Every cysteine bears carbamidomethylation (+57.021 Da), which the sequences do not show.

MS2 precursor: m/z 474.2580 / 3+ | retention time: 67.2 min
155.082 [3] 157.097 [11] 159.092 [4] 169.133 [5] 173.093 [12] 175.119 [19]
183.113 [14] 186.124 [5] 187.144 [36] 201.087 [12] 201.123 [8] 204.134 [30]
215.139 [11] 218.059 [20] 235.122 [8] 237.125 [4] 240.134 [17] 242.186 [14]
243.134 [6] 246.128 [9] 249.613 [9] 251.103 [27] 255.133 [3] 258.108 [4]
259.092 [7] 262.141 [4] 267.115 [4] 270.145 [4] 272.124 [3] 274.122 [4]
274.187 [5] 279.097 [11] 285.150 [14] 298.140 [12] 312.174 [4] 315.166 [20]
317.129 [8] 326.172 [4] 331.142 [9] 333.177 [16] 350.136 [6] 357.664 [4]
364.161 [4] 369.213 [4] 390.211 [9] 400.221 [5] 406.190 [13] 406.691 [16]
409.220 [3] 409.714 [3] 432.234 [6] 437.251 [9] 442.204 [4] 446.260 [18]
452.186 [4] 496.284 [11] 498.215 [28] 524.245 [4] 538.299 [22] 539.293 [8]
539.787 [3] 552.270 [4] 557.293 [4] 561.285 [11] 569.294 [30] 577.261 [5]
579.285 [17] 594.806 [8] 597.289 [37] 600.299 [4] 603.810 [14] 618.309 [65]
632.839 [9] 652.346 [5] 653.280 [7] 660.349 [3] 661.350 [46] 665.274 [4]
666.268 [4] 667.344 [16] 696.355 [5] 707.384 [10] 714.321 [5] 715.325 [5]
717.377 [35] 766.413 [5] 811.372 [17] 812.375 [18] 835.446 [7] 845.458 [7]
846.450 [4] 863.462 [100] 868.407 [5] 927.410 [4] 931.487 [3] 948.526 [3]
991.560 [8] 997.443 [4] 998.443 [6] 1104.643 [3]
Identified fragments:
m/z 175.119: y1 +R
m/z 274.187: y2 +V
m/z 437.251: y3 +Y
m/z 538.299: y4 +T
m/z 667.344: y5 +E
m/z 766.413: y6 +V
m/z 863.462: y7 +P
m/z 432.234: y7(2+)
m/z 991.560: y8 +K
m/z 496.284: y8(2+)
m/z 1104.643: y9 +L
m/z 632.839: y10(2+) +C
m/z 661.350: y11(2+) +G
m/z 157.097: b2 +VG
m/z 317.129: b3 +C
m/z 845.458: y7-H2O
m/z 652.346: y11-H2O(2+)
m/z 326.172: internal-PVE
m/z 331.142: internal-GCL
Assignment: VGCLKPVETYVR
Estimated probability: 0.99
Formula: C63H105N17O18S
Calculated monoisotopic mass: 1419.7544 Da
Precursor error: -1.6 ppm
Matched intensity: 26%
Protein match: ATP-dependent dethiobiotin synthetase BioD (bioD, O66832)
Observed mass: 1419.752 Da
Order taken from the database: none
Further peaks fit a co-eluting peptide: AADYADPHEWDK [z=3] - b3 258.108, y2 262.141, y4 577.261, y5 714.321, y6 811.372, y8 997.443

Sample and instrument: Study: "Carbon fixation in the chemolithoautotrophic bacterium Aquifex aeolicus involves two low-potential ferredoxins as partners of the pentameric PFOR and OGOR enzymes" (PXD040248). Sample organism: Aquifex aeolicus. Sample details: strain: VF5; material: cells; medium: SME mineral medium with H2/CO2 and thiosulfate; time: late exponential phase; extract: soluble fraction. Digest: trypsin. MS/MS on Q Exactive, fragmentation by HCD.